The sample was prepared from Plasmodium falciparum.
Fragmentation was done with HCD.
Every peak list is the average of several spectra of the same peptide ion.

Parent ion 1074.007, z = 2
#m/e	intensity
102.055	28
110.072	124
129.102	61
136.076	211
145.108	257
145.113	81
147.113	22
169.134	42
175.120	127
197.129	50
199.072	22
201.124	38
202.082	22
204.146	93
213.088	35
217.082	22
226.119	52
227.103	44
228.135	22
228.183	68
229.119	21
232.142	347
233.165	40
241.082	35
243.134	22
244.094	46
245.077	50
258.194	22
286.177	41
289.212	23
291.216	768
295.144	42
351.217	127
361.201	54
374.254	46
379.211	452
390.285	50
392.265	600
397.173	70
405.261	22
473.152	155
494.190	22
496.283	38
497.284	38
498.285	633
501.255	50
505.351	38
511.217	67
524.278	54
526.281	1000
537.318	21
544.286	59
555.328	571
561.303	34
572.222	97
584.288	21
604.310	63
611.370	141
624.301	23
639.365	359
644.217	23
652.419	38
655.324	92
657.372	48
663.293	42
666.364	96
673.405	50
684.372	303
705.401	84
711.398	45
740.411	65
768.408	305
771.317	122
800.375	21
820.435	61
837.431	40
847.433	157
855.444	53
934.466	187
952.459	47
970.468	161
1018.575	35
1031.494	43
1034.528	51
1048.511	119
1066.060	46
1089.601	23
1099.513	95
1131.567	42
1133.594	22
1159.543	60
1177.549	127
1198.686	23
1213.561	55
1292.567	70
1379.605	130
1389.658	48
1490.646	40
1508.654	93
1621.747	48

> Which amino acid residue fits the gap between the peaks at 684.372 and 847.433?
gap=163.061; residue=tyrosine (Y); residue mass=163.063

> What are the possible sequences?
[iTRAQ4plex]-SFFLESDENSYEYTK[iTRAQ4plex]
Chance of being right: 99%
Lower-ranked matches: none close

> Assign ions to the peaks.
102.055 is immonium E | 136.076 is immonium Y | 145.108 is intact tag | 199.072 is int. ES-H2O | 202.082 is int. NS | 204.146 is a1 | 217.082 is int. ES | 232.142 is b1 | 243.134 is int. LE | 244.094 is int. EN | 245.077 is int. DE | 291.216 is y1 | 295.144 is int. FF | 351.217 is a2 | 361.201 is b2-H2O | 374.254 is y2-H2O | 379.211 is b2 | 392.265 is y2 | 494.190 is int. ENSY | 498.285 is a3 | 526.281 is b3 | 537.318 is y3-H2O | 555.328 is y3 | 611.370 is a4 | 639.365 is b4 | 666.364 is y4-H2O | 684.372 is y4 | 740.411 is a5 | 768.408 is b5 | 837.431 is b6-H2O | 847.433 is y5 | 855.444 is b6 | 934.466 is y6 | 952.459 is b7-H2O | 970.468 is b7 | 1031.494 is y7-NH3 | 1048.511 is y7 | 1099.513 is b8 | 1159.543 is y8-H2O | 1177.549 is y8 | 1213.561 is b9 | 1379.605 is y10 | 1490.646 is y11-H2O | 1508.654 is y11 | 1621.747 is y12

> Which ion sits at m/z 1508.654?
m/z 1508.654 is y11: the last 11 residues (ESDENSYEYTK), charge 1+.

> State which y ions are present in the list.
y1, y2, y3, y4, y5, y6, y7, y8, y10, y11 and y12.